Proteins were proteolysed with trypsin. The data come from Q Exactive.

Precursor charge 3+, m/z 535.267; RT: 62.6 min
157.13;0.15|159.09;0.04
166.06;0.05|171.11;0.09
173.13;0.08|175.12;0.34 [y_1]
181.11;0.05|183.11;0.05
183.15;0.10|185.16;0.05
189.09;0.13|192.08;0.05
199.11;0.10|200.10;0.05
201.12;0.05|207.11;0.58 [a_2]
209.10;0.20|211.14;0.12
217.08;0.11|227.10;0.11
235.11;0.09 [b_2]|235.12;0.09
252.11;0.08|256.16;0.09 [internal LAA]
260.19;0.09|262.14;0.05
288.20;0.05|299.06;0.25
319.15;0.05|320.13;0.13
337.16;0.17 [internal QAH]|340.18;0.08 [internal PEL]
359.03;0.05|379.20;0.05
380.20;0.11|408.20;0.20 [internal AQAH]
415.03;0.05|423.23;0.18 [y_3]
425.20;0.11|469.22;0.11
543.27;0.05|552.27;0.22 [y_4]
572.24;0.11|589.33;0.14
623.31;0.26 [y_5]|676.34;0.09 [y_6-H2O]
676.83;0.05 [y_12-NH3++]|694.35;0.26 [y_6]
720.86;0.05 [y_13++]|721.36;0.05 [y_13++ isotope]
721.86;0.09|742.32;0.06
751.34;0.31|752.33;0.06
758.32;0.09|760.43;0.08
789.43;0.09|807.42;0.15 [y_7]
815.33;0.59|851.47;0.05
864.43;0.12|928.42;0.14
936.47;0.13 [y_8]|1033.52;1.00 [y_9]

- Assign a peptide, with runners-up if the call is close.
  YAQAHPELAAEFTR [almost certain, 99%]

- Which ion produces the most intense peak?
  The annotation at m/z 1033.52 is y_9, which stands for the last 9 residues (PELAAEFTR), charge 1+.

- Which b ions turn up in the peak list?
  b2.